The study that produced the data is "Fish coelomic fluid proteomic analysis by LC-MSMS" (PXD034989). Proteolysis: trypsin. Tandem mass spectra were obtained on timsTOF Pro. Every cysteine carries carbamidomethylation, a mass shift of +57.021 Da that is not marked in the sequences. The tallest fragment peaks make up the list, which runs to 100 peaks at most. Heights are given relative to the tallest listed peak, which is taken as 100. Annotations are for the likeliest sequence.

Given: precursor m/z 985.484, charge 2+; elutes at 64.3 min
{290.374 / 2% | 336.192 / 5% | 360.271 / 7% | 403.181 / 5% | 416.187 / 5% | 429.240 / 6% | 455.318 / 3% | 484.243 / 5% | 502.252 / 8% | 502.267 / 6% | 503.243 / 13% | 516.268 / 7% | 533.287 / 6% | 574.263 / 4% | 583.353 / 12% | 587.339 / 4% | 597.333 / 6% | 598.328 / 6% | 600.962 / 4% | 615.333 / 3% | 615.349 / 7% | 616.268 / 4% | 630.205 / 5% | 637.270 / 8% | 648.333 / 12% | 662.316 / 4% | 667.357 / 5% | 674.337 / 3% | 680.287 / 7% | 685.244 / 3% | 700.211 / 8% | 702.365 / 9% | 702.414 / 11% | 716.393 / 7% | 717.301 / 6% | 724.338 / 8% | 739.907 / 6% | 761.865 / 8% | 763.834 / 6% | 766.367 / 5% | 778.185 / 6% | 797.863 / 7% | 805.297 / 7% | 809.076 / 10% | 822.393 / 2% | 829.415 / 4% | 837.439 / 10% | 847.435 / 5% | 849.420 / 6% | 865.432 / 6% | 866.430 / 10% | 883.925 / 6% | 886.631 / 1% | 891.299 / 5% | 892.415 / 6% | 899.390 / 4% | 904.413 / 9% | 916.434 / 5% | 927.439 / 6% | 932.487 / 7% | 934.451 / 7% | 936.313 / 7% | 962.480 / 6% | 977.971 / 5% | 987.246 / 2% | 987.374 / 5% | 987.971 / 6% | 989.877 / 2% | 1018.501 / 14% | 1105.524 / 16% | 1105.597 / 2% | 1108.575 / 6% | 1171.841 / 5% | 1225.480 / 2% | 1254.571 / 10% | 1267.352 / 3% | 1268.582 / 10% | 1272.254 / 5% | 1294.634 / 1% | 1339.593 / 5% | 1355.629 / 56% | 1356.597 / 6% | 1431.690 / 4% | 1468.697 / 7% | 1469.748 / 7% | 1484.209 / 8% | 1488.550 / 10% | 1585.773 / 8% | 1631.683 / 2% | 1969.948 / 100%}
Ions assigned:
- 716.393: y6
- 847.435: y7
- 1018.501: y9
- 1105.524: y10
- 1268.582: y11
- 1355.629: y12
- 1468.697: y13
- 892.415: y16²⁺
- 502.252: b5
- 615.333: b6
- 702.365: b7
- 865.432: b8
- 1254.571: b12
- 829.415: y7-H2O
- 883.925: y16-NH3²⁺
- 927.439: y17-NH3²⁺
- 484.243: b5-H2O
- 597.333: b6-H2O
- 934.451: b9-H2O
- 587.339: a6
- 837.439: a8
- 1969.948: prec
- 403.181: int(STVD)
Best match: VSTVDLSYSGNMDQNLVK
Match confidence: fairly high, 90%
PTMs: none | Chemical formula: C83H136N22O31S | Share of listed intensity explained: 44% | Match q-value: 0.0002 | Protein match: Coagulation factor VIII-like (f8, A0A8C9ZK44) | Neutral mass: 1968.953 Da | Order not shown by the fragments: V1-S2, T3-D5, G10-N11, D13-K18